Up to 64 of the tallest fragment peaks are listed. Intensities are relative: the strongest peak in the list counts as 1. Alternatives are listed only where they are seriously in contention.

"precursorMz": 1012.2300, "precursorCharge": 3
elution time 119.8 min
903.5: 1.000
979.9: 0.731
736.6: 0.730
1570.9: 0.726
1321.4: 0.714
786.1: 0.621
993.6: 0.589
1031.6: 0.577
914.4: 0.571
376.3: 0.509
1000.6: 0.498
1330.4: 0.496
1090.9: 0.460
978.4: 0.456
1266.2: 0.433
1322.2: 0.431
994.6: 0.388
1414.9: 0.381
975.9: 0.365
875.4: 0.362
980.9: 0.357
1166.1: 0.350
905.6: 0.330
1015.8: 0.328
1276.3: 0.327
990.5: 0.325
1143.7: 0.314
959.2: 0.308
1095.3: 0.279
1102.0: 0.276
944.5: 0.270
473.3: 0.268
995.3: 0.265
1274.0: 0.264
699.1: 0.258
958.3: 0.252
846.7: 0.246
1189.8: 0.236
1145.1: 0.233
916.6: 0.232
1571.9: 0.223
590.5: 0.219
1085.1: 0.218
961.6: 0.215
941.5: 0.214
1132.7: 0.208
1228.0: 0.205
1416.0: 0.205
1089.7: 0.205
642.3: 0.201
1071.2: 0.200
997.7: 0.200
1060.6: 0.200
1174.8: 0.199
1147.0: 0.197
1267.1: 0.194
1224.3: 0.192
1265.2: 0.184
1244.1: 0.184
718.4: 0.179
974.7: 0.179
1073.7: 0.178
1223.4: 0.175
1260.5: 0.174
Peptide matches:
#1 [TMT6plex]-QLTTGSVVQGTLGVSTSSAQGQQTLK[TMT6plex] (prob. 99%)
Modified residues: a TMT 6/10/11-plex tag on the N-terminus and a TMT 6/10/11-plex tag on K26 | Formula: C123[13C]8H226N34[15N]2O45 | Theoretical neutral mass: 3033.6712 Da | Backbone bonds with an ion: 12 of 25 | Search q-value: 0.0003 | Neutral mass: 3033.668 Da | Order taken from the database: Q1-V7, V8-Q9, G10-L12, S15-S17, S18-A19, T24-L25
Labelled peaks:
376.3 y1
590.5 y3
718.4 y4
736.6 b13++
786.1 b14++
903.5 y6
914.4 b17-H2O++
916.6 b7
958.3 b18-H2O++
993.6 b19-H2O++
1031.6 y7
1095.3 b21++
1143.7 b9
1189.8 y9
1223.4 b23++ or y23-H2O++
1321.4 b25-H2O++
1330.4 b25++
1414.9 b12
1416.0 b12 iso1
1570.9 b14
1571.9 b14 iso1

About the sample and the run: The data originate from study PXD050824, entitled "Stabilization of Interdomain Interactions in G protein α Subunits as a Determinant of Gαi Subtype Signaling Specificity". Species of origin: Homo sapiens. The sample was digested using trypsin. Peptides were fragmented with CID and the spectra were recorded on Orbitrap Fusion. Expect fragment mass errors of up to 0.5 m/z.